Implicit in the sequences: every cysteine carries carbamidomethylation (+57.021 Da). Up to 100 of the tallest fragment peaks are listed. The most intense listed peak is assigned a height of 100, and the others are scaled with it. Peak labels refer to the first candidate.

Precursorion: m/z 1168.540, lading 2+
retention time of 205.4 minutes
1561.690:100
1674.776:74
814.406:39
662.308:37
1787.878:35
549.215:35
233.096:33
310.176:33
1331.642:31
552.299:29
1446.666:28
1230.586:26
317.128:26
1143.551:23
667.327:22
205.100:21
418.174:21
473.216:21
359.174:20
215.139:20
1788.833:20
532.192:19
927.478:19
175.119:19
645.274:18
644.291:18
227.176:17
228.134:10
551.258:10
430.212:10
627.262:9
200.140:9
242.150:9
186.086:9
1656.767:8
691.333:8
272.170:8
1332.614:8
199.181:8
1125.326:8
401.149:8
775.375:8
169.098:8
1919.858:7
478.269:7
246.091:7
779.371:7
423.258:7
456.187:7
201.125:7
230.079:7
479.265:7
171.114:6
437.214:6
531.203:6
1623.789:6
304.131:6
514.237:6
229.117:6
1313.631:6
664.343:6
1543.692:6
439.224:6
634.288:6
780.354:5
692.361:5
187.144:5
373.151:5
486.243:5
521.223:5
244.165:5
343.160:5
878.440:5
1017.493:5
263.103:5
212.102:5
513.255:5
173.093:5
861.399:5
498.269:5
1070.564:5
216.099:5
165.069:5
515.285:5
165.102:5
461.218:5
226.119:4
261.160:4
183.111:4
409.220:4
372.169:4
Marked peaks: 310.176 = y(2) +YK, 423.258 = y(3) +L, 552.299 = y(4) +E, 667.327 = y(5) +D, 814.406 = y(6) +F, 927.478 = y(7) +I, 1143.551 = y(9) +SE, 1230.586 = y(10) +S, 1331.642 = y(11) +T, 1446.666 = y(12) +D, 1561.690 = y(13) +D, 1674.776 = y(14) +I, 1787.878 = y(15) +L, 233.096 = b(2) +TM, 304.131 = b(3) +A, 418.174 = b(4) +N, 549.215 = b(5) +M, 662.308 = b(6) +L, 775.375 = b(7) +I, 1313.631 = y(11)-H2O, 1543.692 = y(13)-H2O, 1656.767 = y(14)-H2O, 401.149 = b(4)-NH3, 531.203 = b(5)-H2O, 532.192 = b(5)-NH3, 644.291 = b(6)-H2O, 645.274 = b(6)-NH3, 205.100 = a(2), 521.223 = a(5), 186.086 = AN internal, 199.181 = LI-CO internal, 201.125 = ID-CO internal, 227.176 = LI internal, 229.117 = ID internal, 246.091 = NM internal, 261.160 = IF internal, 263.103 = FD internal, 317.128 = MAN internal, 359.174 = NML internal, 430.212 = ANML internal
Rank 1: TMANMLIDDTSSEIFDELYK
How sure: 0.99
PTMs: none | Chemical formula: C101H158N22O37S2 | Calculated monoisotopic mass: 2335.0600 Da | Share of listed intensity explained: 70% | Bond coverage: 16 of 19 | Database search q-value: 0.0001 | Protein: TNF alpha induced protein 8 like 3 (TNFAIP8L3, A0A674HKM8) | Protein positions: 136-155 | Taxon: Taeniopygia guttata | Observed mass: 2335.065 Da

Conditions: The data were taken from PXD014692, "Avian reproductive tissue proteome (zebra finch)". The material is from Taeniopygia guttata. The study characterises the germline-restricted chromosome (GRC) of the zebra finch and tests whether GRC-linked gene paralogs are translated. Testes from seven males and ovaries from two females were analysed by gel-fractionated shotgun proteomics, searching for peptides specific to GRC-linked versus autosomal paralogs. The sample: run type: fraction series; extract: RIPA buffer protein extract, SDS-PAGE in-gel tryptic digest. Peptides were produced with trypsin as the protease. Instrument: Q Exactive; fragmentation: HCD.